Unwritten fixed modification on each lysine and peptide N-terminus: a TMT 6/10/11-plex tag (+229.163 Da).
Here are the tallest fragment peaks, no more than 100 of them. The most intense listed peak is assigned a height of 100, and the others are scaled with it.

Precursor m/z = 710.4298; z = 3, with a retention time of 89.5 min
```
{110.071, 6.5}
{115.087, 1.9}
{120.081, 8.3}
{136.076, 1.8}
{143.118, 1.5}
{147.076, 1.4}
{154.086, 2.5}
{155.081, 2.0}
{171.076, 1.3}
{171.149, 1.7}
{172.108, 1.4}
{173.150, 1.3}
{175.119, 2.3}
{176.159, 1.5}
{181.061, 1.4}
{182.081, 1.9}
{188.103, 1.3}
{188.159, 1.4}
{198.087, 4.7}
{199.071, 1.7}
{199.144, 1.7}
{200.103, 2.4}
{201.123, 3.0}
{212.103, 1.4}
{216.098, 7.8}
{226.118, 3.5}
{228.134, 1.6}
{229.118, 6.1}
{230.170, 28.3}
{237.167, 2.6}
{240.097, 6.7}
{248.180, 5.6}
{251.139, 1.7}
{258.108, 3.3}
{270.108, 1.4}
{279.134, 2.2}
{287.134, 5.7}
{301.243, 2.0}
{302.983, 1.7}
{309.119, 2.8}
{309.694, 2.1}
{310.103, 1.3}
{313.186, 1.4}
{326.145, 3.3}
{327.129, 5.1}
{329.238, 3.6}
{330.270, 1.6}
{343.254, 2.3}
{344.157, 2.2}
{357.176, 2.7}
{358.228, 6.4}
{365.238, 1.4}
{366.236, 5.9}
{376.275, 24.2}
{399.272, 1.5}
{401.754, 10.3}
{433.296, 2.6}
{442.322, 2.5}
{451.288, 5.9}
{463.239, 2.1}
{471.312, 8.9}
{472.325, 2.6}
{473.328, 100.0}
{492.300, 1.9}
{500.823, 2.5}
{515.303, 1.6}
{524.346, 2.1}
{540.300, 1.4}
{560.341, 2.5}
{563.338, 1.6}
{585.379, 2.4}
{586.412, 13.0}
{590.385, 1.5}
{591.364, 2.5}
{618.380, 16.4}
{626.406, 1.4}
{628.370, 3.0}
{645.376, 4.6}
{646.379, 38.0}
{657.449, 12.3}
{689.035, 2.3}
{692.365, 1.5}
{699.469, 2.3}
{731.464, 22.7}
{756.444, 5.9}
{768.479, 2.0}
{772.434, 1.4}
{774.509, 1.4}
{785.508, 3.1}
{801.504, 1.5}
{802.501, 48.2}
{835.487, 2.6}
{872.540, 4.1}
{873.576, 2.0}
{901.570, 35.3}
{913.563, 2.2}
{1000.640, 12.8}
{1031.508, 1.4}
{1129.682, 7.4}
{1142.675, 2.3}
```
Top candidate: QLFLAVVEQSQALPK [99%]
Monoisotopic mass: 2128.2662 Da
Mass error: +0.7 ppm
Share of listed intensity explained: 68%
Bonds covered: 14 of 14
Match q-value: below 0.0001
Protein match: Transport and golgi organization 2 homolog (TANGO2, H9GZU4)
Location: 225-239
Protein's organism: Equus caballus
Measured neutral mass: 2128.268 Da
Residues whose order the peaks leave open: none
Fragment ions:
imm(F) 120.081
internal VV-CO 171.149
internal QA-CO 172.108
internal QS-CO 188.103
internal QS-H2O 198.087
internal VV 199.144
internal QA 200.103
internal VE-CO 201.123
internal QS 216.098
internal VE 229.118
intact tag 230.170
y2++ 237.167
internal EQ-H2O 240.097
internal EQ 258.108
internal SQA 287.134
internal QAL 313.186
internal QSQ-H2O 326.145
internal QSQ 344.157
internal VEQ 357.176
b1+ 358.228
y1+ 376.275
b2+ 471.312
y2+ 473.328
y3+ 586.412
a3+ 590.385
b3+ 618.380
y4+ 657.449
b4+ 731.464
y5-NH3+ 768.479
a5+ 774.509
y5+ 785.508
b5+ 802.501
y6+ 872.540
a6+ 873.576
b6+ 901.570
b7+ 1000.640
b8+ 1129.682

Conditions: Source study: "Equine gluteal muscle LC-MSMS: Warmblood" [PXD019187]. Source organism: Equus caballus. Recorded for this sample: strain: Warmblood; material: gluteus medius muscle; mixed groups: myofibrillar myopathy and control horses in one TMT10 set; extract: RIPA buffer protein extract, tryptic peptides. Digestion was done with trypsin. Measurements were performed with Q Exactive HF as the instrument.